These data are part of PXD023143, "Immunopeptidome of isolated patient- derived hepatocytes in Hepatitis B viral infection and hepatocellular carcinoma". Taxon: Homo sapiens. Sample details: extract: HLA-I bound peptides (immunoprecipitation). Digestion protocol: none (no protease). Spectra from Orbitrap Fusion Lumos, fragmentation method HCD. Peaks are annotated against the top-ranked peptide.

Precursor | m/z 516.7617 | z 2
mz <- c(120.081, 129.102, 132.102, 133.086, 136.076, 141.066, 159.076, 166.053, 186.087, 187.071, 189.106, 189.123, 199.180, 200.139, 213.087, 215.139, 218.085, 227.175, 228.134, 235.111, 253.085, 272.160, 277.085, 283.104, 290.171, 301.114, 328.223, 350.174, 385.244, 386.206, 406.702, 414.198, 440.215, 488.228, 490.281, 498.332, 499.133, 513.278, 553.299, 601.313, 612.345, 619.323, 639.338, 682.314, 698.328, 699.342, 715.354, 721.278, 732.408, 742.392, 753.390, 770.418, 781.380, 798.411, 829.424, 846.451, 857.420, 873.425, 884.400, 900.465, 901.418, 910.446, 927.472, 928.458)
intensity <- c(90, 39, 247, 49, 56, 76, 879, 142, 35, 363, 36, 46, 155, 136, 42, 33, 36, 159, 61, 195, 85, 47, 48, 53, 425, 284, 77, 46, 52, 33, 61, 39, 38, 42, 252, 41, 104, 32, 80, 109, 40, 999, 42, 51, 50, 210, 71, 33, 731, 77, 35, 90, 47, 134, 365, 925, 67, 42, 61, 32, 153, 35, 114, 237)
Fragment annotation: y1 132.102, a2 159.076, int(AN) 186.087, b2 187.071, int(NL-CO) 200.139, int(NL) 228.134, y2 235.111, b3-H2O 283.104, b3 301.114, b6 2+ 350.174, a4 386.206, b4 414.198, int(ERVC) 488.228, y4 490.281, int(NLER) 513.278, y5-H2O 601.313, y5 619.323, b6-NH3 682.314, b6 699.342, y6 732.408, a7 770.418, b7-NH3 781.380, b7 798.411, y7-NH3 829.424, y7 846.451, a8 873.425, b8-NH3 884.400, y8-NH3 900.465, b8 901.418
Possible identities: {"DANLERVCL": "99%"}
PTMs: none | Elemental formula: C42H73N13O15S | Calculated monoisotopic mass: 1031.5070 Da | Precursor mass error: +1.8 ppm | Matched intensity: 70% | Bond coverage: 7 of 8 | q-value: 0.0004 | Protein match: All-trans-retinol dehydrogenase [NAD(+)] ADH4 (ADH4, P08319) | Species: Homo sapiens